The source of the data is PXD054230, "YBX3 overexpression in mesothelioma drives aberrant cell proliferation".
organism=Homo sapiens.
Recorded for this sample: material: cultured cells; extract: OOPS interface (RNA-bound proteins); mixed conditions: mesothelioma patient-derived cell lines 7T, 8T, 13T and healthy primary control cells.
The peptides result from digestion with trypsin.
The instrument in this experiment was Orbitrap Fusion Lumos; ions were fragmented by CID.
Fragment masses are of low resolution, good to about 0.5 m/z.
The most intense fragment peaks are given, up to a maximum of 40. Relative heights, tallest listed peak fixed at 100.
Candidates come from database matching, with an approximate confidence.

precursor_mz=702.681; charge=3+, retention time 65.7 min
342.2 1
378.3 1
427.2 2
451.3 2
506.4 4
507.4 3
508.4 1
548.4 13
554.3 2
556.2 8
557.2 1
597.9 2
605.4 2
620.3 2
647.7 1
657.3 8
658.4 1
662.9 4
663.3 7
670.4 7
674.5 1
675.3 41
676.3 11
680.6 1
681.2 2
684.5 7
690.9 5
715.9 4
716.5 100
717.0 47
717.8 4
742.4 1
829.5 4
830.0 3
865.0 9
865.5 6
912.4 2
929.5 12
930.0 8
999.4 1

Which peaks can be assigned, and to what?
* 597.9 = y8++
* 657.3 = y6-H2O+
* 658.4 = y6-H2O+ isotope
* 675.3 = y6+
* 676.3 = y6+ isotope
* 716.5 = b7++
* 829.5 = b9++
* 865.0 = b10++
* 912.4 = b5+
* 929.5 = b11++

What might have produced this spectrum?
[TMTpro]-GFNC[Carbamidomethyl]ESK[TMTpro]PEAEET (prob. 99%)

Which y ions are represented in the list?
y6 and y8.

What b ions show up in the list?
b5, b7, b9, b10 and b11.

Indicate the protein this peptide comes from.
Fibronectin (FN1, P02751), residues 84 to 96.